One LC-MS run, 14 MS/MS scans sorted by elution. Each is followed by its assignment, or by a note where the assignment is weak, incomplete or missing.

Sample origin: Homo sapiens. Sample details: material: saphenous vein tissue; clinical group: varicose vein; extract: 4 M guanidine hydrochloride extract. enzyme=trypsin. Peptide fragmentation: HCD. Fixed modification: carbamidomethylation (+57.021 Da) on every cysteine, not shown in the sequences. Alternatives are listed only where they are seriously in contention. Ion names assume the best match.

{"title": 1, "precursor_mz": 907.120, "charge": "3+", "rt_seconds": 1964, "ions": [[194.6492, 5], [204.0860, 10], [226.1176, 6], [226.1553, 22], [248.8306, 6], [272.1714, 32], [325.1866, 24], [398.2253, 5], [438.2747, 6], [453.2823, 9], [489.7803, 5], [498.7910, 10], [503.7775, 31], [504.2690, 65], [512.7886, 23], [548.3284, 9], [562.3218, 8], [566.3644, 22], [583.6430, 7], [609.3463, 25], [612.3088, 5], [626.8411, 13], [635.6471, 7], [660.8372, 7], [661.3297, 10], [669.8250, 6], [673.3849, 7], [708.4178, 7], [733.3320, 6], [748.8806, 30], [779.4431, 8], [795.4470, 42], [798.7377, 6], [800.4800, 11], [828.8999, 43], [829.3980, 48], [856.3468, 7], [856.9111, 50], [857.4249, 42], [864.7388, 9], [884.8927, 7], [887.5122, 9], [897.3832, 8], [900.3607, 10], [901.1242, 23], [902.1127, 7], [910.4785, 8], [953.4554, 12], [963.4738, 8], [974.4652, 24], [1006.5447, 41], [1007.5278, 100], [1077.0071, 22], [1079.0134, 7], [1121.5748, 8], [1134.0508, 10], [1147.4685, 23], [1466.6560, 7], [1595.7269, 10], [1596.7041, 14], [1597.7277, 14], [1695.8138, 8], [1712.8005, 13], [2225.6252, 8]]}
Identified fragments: int PQ = 226.1176; b2 = 226.1553; y2 = 272.1714; int PQV = 325.1866; y7^2+ = 398.2253; int PQVL = 438.2747; b4 = 453.2823; b9-H2O^2+ = 503.7775; y9^2+ = 504.2690; b9^2+ = 512.7886; b10^2+ = 562.3218; b5 = 566.3644; y5 = 609.3463; y11^2+ = 612.3088; b11^2+ = 626.8411; y12^2+ = 669.8250; y6 = 708.4178; b13^2+ = 748.8806; y7 = 795.4470; b7 = 800.4800; b15^2+ = 856.9111; b8 = 887.5122; parent-H2O^3+ = 901.1242; y8 = 910.4785; b9-H2O = 1006.5447; y9 = 1007.5278; y20^2+ = 1134.0508; y14 = 1596.7041; b15 = 1712.8005
ID: KPQVLPHSHVEEDTDPN(deam)SVHSIPR
Assignment confidence: 0.98
PTMs: deamidation on N17
Share of listed intensity explained: 60%
From protein: Fibulin-2 (FBLN2, P98095)
Organism: Homo sapiens
Order not shown by the fragments: K1-P2, Q3-V4, P6-H7, T14-D15, H20-I22, P23-R24

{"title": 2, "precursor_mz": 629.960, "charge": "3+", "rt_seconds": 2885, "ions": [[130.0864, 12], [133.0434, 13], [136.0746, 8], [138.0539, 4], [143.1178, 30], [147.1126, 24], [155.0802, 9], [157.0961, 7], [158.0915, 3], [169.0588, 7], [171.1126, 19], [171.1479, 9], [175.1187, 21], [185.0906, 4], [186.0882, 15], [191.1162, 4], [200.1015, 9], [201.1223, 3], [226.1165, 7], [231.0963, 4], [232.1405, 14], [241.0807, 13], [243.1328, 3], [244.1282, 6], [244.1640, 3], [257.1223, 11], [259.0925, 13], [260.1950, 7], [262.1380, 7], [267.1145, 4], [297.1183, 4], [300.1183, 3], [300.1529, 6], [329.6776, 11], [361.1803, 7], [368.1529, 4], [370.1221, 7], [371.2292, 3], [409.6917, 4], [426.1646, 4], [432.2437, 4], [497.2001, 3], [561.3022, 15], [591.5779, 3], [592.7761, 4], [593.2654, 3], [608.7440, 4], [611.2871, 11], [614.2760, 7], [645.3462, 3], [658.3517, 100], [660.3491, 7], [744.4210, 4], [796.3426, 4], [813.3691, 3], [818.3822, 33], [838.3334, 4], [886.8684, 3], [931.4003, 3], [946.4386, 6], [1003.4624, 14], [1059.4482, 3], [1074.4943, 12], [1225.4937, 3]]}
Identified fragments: Imm-C(cam) = 133.0434; a2 = 143.1178; int PS-CO = 157.0961; y1-NH3 = 158.0915; b2 = 171.1126; y1 = 175.1187; int PS = 185.0906; int GQ = 186.0882; int QA = 200.1015; int SL = 201.1223; int EE-CO = 231.0963; y2 = 232.1405; int EE-H2O = 241.0807; int LE = 243.1328; int GQA = 257.1223; int EE = 259.0925; b3 = 300.1529; y6^2+ = 329.6776; y3 = 361.1803; y7^2+ = 409.6917; y5 = 561.3022; y11-H2O^2+ = 592.7761; y11-NH3^2+ = 593.2654; b6 = 614.2760; y6 = 658.3517; b8-NH3 = 796.3426; b8 = 813.3691; y7 = 818.3822; y8 = 946.4386; y9 = 1003.4624; y10 = 1074.4943
ID: GLEEGQAQAGQCPSLEGR isolated at M+1
Assignment confidence: 0.90
PTMs: only the fixed ones
Share of listed intensity explained: 68%
From protein: EMILIN-1 (EMILIN1, Q9Y6C2)
Organism: Homo sapiens
Order not shown by the fragments: G1-L2, E4-Q6, A7-Q8, S14-L15

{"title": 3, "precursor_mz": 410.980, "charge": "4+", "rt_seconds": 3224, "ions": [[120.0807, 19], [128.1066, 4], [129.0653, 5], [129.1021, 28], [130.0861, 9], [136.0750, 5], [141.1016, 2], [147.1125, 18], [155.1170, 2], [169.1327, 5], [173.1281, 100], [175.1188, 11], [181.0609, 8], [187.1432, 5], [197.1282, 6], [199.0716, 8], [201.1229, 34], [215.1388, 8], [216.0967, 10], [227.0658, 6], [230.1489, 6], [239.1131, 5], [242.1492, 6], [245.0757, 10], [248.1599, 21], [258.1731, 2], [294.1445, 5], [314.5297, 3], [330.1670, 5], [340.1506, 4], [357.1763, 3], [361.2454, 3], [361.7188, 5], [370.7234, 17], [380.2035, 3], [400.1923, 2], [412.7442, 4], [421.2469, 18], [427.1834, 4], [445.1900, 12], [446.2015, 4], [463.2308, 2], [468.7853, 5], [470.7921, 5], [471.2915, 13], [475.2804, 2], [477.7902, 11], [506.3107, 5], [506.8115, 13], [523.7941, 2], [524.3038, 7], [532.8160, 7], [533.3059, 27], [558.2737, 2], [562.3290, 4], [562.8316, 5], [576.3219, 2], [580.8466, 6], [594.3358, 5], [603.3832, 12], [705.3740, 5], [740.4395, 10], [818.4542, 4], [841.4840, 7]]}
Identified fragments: y1-H2O = 129.1021; y1-NH3 = 130.0861; y1 = 147.1125; a2 = 173.1281; int LT-CO = 187.1432; int LT-H2O = 197.1282; b2 = 201.1229; int LT = 215.1388; int ED-H2O = 227.0658; y2-H2O = 230.1489; int TH = 239.1131; int LQ = 242.1492; int ED = 245.0757; y2 = 248.1599; b3 = 330.1670; int DLQ = 357.1763; y3 = 361.2454; y6-H2O^2+ = 361.7188; y6^2+ = 370.7234; int HNK = 380.2035; y7^2+ = 421.2469; b4-H2O = 427.1834; b4 = 445.1900; y8-H2O^2+ = 468.7853; y8^2+ = 477.7902; y9-H2O^2+ = 532.8160; y9-NH3^2+ = 533.3059; b5 = 558.2737; y5 = 603.3832; y6 = 740.4395; y7 = 841.4840
ID: SLEDLQLTHNKITK isolated at M+1
Assignment confidence: 0.90
PTMs: none
Share of listed intensity explained: 69%
From protein: Lumican (LUM, P51884)
Organism: Homo sapiens
Order not shown by the fragments: S1-L2, N10-K11

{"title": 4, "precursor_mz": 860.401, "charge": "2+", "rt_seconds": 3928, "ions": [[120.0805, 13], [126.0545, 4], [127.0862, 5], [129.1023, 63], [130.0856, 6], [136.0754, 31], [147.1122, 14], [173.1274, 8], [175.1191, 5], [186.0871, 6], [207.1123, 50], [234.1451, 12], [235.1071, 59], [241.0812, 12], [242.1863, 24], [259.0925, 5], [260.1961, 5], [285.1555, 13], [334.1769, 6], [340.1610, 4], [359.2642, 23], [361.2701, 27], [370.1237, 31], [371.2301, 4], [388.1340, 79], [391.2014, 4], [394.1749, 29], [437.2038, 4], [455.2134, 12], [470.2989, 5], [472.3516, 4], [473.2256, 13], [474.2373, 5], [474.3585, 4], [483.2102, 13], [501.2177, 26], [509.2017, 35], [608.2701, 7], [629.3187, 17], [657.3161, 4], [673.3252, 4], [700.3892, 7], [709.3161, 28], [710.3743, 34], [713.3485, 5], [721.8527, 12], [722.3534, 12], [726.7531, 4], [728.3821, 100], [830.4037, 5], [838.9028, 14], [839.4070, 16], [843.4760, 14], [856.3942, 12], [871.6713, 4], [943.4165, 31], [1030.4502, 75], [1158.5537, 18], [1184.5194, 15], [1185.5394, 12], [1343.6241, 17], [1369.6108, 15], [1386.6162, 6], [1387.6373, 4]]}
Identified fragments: Imm-F = 120.0805; y1-H2O = 129.1023; y1-NH3 = 130.0856; Imm-Y = 136.0754; y1 = 147.1122; y2 = 234.1451; int VGQ = 285.1555; y3 = 394.1749; y4 = 509.2017; y5 = 608.2701; b6-NH3 = 673.3252; y6 = 709.3161; y13^2+ = 721.8527; y13^2+ iso1 = 722.3534; y7 = 856.3942; y8 = 943.4165; y9 = 1030.4502; y10 = 1158.5537; y12 = 1343.6241
ID: (carb)-AYVGQKSSFTVDCSK
Assignment confidence: 0.80
Lower-ranked matches: AYVGQK(carb)SSFTVDCSK - 0.20
The site of the modification is ambiguous.
From protein: Filamin-A (FLNA, P21333)
Organism: Homo sapiens

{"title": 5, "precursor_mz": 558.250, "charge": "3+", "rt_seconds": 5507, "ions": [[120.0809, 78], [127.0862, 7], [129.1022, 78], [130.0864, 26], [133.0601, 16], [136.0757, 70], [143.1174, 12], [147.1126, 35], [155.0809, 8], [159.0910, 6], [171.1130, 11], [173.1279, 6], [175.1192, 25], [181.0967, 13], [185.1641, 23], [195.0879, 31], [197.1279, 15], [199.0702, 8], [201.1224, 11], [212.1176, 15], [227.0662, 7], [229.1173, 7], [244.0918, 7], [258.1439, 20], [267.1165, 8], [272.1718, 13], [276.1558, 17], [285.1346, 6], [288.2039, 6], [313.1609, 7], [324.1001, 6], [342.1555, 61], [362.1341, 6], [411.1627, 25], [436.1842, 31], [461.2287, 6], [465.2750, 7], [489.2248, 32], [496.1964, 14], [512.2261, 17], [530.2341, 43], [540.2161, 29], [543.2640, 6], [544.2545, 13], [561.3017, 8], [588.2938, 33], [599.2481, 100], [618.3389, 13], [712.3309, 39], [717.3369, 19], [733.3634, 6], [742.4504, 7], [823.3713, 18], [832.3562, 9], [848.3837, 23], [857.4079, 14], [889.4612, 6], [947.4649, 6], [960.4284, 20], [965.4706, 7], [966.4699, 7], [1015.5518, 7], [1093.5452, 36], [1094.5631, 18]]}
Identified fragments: Imm-F = 120.0809; y1-H2O = 129.1022; y1-NH3 = 130.0864; Imm-Y = 136.0757; y1 = 147.1126; b2 = 195.0879; int VE-CO = 201.1224; int VE = 229.1173; int DQ = 244.0918; y2-H2O = 258.1439; y2 = 276.1558; int HF = 285.1346; int YC = 324.1001; b3 = 342.1555; y3 = 436.1842; a4 = 461.2287; b4 = 489.2248; b5 = 588.2938; y4 = 599.2481; y5 = 712.3309; b6 = 717.3369; y6-NH3 = 823.3713; b7 = 832.3562; b8 = 960.4284
ID: GHFFVEDQIYCEK isolated at M+1
Assignment confidence: 0.70
Lower-ranked matches: GHFFVEDQ(deam)IYCEK - 0.20
A deamidated peptide is hard to tell from a heavier isotope of the unmodified one.
From protein: PDZ and LIM domain protein 1 (PDLIM1, O00151)
Organism: Homo sapiens

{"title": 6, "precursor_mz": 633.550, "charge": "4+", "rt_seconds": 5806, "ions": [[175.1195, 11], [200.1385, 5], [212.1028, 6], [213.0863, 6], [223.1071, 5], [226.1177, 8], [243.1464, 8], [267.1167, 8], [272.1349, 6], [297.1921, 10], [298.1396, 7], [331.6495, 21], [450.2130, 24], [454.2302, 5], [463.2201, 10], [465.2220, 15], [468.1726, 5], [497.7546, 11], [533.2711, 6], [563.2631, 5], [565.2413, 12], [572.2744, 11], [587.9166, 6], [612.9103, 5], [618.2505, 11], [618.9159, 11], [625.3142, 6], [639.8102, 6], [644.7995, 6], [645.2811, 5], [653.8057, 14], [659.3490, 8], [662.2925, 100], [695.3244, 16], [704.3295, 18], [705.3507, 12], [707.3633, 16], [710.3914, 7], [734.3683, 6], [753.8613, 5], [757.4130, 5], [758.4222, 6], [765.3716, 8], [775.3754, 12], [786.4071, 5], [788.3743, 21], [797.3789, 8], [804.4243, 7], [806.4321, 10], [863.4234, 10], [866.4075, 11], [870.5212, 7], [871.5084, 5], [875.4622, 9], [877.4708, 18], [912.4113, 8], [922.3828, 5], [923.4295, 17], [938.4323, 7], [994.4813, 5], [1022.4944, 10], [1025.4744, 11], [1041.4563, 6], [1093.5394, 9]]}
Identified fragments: y1 = 175.1195; b2 = 200.1385; int PD = 213.0863; int RD = 272.1349; y6^2+ = 331.6495; y4 = 450.2130; b11-H2O^2+ = 563.2631; y5 = 565.2413; b11^2+ = 572.2744; b12-H2O^2+ = 644.7995; b12^2+ = 653.8057; y6 = 662.2925; b13-H2O^2+ = 695.3244; b13^2+ = 704.3295; b14^2+ = 753.8613; y7 = 775.3754; b15-H2O^2+ = 788.3743; b15^2+ = 797.3789; y8 = 938.4323; y9 = 1025.4744
ID: KANIRDN(deam)GDGTYTVSYLPDMSGR
Assignment confidence: 0.70
Lower-ranked matches: KAN(deam)IRDNGDGTYTVSYLPDMSGR - 0.30
The site of the modification is ambiguous.
From protein: Filamin-C (FLNC, Q14315)
Organism: Homo sapiens

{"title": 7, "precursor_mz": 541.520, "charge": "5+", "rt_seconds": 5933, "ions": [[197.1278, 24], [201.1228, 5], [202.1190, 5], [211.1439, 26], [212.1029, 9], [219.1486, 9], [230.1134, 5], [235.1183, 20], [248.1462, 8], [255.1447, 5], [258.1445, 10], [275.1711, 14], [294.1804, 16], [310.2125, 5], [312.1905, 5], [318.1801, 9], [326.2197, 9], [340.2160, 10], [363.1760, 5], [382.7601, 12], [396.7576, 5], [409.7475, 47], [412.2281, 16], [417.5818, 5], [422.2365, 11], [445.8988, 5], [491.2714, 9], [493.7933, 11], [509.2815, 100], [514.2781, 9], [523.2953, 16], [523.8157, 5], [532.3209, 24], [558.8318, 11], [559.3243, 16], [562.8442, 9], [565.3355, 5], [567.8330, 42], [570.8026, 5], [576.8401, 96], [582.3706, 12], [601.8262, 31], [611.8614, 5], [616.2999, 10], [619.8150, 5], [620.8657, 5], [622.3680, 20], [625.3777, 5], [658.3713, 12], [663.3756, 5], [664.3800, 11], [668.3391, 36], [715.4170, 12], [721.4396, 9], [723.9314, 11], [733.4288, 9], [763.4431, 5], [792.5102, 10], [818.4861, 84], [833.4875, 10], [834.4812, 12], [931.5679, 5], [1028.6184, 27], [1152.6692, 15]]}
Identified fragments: int PV = 197.1278; int IS = 201.1228; int QT-CO = 202.1190; int PI = 211.1439; int QT-H2O = 212.1029; int QT = 230.1134; int PH = 235.1183; y4^2+ = 255.1447; y2-NH3 = 258.1445; y2 = 275.1711; int PPV = 294.1804; int LPV = 310.2125; int TPL = 312.1905; b6^2+ = 340.2160; int PHQ = 363.1760; b7^2+ = 396.7576; y7^2+ = 409.7475; y3 = 412.2281; int PPVQ = 422.2365; y4-H2O = 491.2714; y4 = 509.2815; b10-H2O^2+ = 532.3209; y10^2+ = 565.3355; b11-H2O^2+ = 567.8330; b11^2+ = 576.8401; b5 = 582.3706; y5 = 622.3680; y6 = 721.4396; b7 = 792.5102; y7 = 818.4861; y8 = 931.5679; y9 = 1028.6184; b11 = 1152.6692
ID: SKRPIPISTTAPPVQTPLPVIPHQK isolated at M+1
Assignment confidence: 0.90
PTMs: none
Share of listed intensity explained: 68%
From protein: LIM domain-binding protein 3 (LDB3, O75112)
Organism: Homo sapiens
Order not shown by the fragments: S1-I5, S8-A11, P12-Q15, Q24-K25

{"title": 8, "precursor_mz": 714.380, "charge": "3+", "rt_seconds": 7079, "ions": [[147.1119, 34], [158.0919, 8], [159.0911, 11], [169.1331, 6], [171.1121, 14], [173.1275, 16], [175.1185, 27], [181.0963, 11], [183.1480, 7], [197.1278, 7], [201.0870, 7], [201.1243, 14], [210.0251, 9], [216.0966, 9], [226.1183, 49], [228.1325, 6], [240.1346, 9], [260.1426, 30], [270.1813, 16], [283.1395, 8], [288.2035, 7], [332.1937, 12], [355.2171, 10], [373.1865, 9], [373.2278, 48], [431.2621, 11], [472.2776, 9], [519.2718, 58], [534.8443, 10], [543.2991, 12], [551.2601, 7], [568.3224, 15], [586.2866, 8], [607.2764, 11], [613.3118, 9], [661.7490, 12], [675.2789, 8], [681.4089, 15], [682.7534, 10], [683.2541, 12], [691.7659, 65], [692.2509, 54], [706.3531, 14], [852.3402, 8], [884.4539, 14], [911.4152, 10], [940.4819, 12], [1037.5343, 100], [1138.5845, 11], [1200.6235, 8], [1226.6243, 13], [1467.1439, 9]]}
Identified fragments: y1 = 147.1119; int GI = 171.1121; y2-NH3 = 201.1243; int PQ = 226.1183; b2 = 260.1426; y3 = 332.1937; b3-H2O = 355.2171; int PQF = 373.1865; b3 = 373.2278; y4 = 431.2621; y10^2+ = 519.2718; b10-H2O^2+ = 543.2991; y5 = 568.3224; y12^2+ = 613.3118; y6 = 681.4089; y17^2+ = 884.4539; y9 = 940.4819; y10 = 1037.5343; y11 = 1138.5845
ID: MKLPQFGISTPGSDLHVNAK isolated at M+1
Assignment confidence: 0.90
PTMs: none
Share of listed intensity explained: 52%
From protein: Neuroblast differentiation-associated protein AHNAK (AHNAK, Q09666)
Organism: Homo sapiens
Order not shown by the fragments: M1-K2, P4-I8, G12-D14, N18-A19

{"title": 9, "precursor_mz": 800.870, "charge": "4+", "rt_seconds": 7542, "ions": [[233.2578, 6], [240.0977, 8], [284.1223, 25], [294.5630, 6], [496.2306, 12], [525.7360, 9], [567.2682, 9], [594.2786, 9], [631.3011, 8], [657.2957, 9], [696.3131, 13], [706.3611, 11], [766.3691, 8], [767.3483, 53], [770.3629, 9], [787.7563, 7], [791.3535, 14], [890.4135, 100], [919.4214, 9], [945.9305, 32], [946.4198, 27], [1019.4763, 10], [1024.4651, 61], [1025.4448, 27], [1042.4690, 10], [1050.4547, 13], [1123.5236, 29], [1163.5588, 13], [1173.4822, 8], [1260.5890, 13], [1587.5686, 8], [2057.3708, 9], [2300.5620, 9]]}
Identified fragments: int PAD = 284.1223; b4 = 496.2306; b10^2+ = 525.7360; b5 = 567.2682; int PTSSFH = 657.2957; b6 = 696.3131; y6 = 706.3611; b7 = 767.3483; y14^2+ = 791.3535; y16^2+ = 890.4135; y17-NH3^2+ = 945.9305; y9 = 1024.4651; b10 = 1050.4547; y10 = 1123.5236; b11 = 1163.5588; y11 = 1260.5890
ID: NLHMAEAPADLEQPTSSFHVGTCFANAQR isolated at M+1
Assignment confidence: 0.55
Lower-ranked matches: NLHMAEAPADLEQ(deam)PTSSFHVGTCFANAQR - 0.35
A deamidated peptide is hard to tell from a heavier isotope of the unmodified one.
From protein: Laminin subunit alpha-2 (LAMA2, P24043)
Organism: Homo sapiens

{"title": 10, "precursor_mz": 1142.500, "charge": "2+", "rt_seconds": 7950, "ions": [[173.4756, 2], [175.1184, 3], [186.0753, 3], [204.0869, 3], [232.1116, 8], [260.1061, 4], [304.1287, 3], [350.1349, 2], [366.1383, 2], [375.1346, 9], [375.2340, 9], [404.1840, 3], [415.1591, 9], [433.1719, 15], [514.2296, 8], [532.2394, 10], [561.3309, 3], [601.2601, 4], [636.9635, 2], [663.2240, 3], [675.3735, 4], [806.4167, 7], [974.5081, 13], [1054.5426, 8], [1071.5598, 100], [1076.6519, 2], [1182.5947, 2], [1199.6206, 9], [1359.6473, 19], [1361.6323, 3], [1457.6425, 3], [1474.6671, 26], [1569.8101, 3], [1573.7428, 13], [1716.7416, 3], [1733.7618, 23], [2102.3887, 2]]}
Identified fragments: y1 = 175.1184; int VC-CO = 232.1116; int VC = 260.1061; b3 = 350.1349; int CVD = 375.1346; y3 = 375.2340; b4-H2O = 433.1719; b5-H2O = 532.2394; y5 = 561.3309; y6 = 675.3735; y7 = 806.4167; y9 = 974.5081; y10-NH3 = 1054.5426; y10 = 1071.5598; y11-NH3 = 1182.5947; y11 = 1199.6206; y12 = 1359.6473; y13-NH3 = 1457.6425; y13 = 1474.6671; y14 = 1573.7428; y15-NH3 = 1716.7416; y15 = 1733.7618
ID: EGYTVCVDCQPPAMNSVSLR isolated at M+1
Assignment confidence: 0.90
PTMs: only the fixed ones
Share of listed intensity explained: 85%
From protein: Somatomedin-B and thrombospondin type-1 domain-containing protein (SBSPON, Q8IVN8)
Organism: Homo sapiens
Order not shown by the fragments: E1-Y3, T4-V5, P12-A13, S16-V17, S18-L19

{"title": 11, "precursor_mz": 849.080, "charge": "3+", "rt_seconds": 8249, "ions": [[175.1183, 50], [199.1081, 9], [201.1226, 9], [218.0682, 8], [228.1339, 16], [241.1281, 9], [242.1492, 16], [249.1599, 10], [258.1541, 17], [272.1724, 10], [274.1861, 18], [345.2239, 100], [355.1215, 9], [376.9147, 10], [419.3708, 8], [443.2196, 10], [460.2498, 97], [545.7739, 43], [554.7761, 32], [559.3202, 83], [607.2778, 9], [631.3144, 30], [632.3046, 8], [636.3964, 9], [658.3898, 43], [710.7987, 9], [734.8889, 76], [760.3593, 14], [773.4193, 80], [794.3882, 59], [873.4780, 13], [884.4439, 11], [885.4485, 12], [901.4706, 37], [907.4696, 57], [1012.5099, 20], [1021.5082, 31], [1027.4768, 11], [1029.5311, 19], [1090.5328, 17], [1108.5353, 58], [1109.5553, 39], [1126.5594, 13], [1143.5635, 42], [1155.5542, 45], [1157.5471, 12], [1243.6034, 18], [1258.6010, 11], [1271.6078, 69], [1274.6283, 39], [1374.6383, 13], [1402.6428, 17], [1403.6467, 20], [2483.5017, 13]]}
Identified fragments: y1 = 175.1183; int LN = 228.1339; b2-NH3 = 241.1281; b2 = 258.1541; y2 = 274.1861; y3 = 345.2239; y4-NH3 = 443.2196; y4 = 460.2498; b9-H2O^2+ = 545.7739; b9^2+ = 554.7761; y5 = 559.3202; b5 = 631.3144; y6 = 658.3898; y7 = 773.4193; b6 = 794.3882; y8-NH3 = 884.4439; y8-NH3 iso1 = 885.4485; y8 = 901.4706; b7 = 907.4696; b8 = 1021.5082; b9-H2O = 1090.5328; b9 = 1108.5353; a10 = 1243.6034; b10 = 1271.6078; y11 = 1274.6283; b11 = 1402.6428; b11 iso1 = 1403.6467
ID: TRPEFYLNSYMNKQDVVN(deam)AVR
Assignment confidence: 0.90
PTMs: deamidation on N18
Share of listed intensity explained: 70%
From protein: Collagen alpha-3(VI) chain (COL6A3, P12111)
Organism: Homo sapiens
Order not shown by the fragments: T1-R2, P3-F5, N12-K13

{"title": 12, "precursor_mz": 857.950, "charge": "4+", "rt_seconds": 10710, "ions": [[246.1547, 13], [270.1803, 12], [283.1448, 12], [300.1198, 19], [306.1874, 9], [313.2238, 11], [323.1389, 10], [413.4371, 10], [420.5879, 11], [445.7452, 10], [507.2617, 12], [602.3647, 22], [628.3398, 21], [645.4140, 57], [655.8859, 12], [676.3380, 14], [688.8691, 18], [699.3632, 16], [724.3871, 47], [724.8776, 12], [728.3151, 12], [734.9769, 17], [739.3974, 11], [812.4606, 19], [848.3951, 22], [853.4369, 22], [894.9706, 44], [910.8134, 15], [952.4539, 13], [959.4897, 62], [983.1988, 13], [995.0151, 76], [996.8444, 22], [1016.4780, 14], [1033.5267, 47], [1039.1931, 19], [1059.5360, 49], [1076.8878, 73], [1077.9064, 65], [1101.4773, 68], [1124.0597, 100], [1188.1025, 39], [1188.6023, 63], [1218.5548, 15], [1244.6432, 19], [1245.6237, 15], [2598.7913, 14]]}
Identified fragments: y2 = 246.1547; b3 = 313.2238; y6 = 602.3647; y13^2+ = 688.8691; b6 = 699.3632; y14^2+ = 724.3871; b7 = 812.4606; parent-NH3^4+ = 853.4369; y17^2+ = 894.9706; y18^2+ = 959.4897; y19^2+ = 995.0151; y28^3+ = 1039.1931; y20^2+ = 1059.5360; y29^3+ = 1076.8878; y21^2+ = 1124.0597; y22^2+ = 1188.1025; y22^2+ iso1 = 1188.6023; y23^2+ = 1244.6432
ID: AKLQEEIQLKEEAENNLAAFRADVDAATLAR isolated at M+1
Assignment confidence: 0.85
PTMs: none
Share of listed intensity explained: 55%
From protein: Desmin (DES, P17661)
Organism: Homo sapiens
Order not shown by the fragments: A1-K2, Q4-E6, N15-L17, A19-D25, A26-L29, A30-R31

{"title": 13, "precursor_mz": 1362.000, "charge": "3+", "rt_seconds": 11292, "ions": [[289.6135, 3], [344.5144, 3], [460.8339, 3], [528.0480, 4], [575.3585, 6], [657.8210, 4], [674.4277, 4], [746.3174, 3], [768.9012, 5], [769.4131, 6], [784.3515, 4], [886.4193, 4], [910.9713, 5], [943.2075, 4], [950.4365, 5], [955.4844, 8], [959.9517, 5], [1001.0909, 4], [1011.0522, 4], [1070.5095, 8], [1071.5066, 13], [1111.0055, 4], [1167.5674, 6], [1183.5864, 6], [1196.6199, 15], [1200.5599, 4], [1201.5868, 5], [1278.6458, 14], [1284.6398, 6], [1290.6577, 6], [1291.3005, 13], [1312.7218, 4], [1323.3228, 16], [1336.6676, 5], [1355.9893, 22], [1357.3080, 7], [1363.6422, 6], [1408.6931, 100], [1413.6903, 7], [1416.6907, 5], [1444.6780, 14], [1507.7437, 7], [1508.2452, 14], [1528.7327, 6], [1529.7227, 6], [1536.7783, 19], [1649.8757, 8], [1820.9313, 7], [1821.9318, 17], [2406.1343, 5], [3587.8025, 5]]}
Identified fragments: y5 = 575.3585; y6 = 674.4277; y13^2+ = 768.9012; b16^2+ = 886.4193; y16^2+ = 910.9713; b17^2+ = 950.4365; b9 = 955.4844; b10 = 1070.5095; b10 iso1 = 1071.5066; b11 = 1183.5864; y10 = 1196.6199; b12 = 1284.6398; y35^3+ = 1323.3228; parent-NH3^3+ = 1355.9893; y12 = 1408.6931; b13 = 1413.6903; b14 = 1528.7327; y13 = 1536.7783; y14 = 1649.8757; y16 = 1820.9313; y16 iso1 = 1821.9318
ID: DVPGDRTTIDLTEDENQYSIGNLKPDTEYEVSLISR isolated at M+1
Assignment confidence: 0.80
Lower-ranked matches: DVPGDRTTIDLTEDENQYSIGN(deam)LKPDTEYEVSLISR - 0.05
From protein: Tenascin (TNC, P24821)
Organism: Homo sapiens

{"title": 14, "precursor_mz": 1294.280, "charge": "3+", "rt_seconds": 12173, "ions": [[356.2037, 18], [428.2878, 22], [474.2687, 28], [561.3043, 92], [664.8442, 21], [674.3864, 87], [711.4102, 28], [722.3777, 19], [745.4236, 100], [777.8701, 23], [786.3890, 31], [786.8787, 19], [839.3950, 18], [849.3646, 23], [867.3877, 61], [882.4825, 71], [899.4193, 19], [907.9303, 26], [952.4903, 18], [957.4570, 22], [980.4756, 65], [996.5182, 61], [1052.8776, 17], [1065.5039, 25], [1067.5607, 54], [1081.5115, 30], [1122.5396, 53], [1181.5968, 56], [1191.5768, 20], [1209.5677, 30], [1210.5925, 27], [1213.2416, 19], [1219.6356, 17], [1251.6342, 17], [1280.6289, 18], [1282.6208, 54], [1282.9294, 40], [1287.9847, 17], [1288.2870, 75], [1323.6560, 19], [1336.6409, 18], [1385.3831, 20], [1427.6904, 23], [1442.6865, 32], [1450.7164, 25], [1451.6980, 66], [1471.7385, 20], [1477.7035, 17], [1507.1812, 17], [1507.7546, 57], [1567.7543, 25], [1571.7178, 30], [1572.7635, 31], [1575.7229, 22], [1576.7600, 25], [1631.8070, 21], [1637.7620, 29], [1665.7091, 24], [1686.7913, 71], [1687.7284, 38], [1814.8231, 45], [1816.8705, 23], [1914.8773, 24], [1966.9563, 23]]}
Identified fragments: y4 = 474.2687; y5 = 561.3043; y12^2+ = 664.8442; y6 = 674.3864; y7 = 745.4236; y14-NH3^2+ = 777.8701; y14^2+ = 786.3890; a8 = 839.3950; b8-H2O = 849.3646; b8 = 867.3877; y8 = 882.4825; y16-NH3^2+ = 899.4193; y16^2+ = 907.9303; y17^2+ = 957.4570; b9 = 980.4756; y9 = 996.5182; y19^2+ = 1065.5039; y10 = 1067.5607; b10 = 1081.5115; y11 = 1181.5968; b11-H2O = 1191.5768; b11 = 1209.5677; y33^3+ = 1213.2416; parent-NH3^3+ = 1288.2870; y13 = 1442.6865; b13 = 1451.6980; b15 = 1637.7620; y15 = 1686.7913; y16 = 1814.8231; b18 = 1966.9563
ID: EIGEATEHLTQLEADLTDVQDENFNANHALSGLER isolated at M+1
Assignment confidence: 0.90
PTMs: none
Share of listed intensity explained: 61%
From protein: Laminin subunit beta-2 (LAMB2, P55268)
Organism: Homo sapiens
Order not shown by the fragments: E1-I2, G3-H8, L12-E13, A14-D15, T17-D18, G32-R35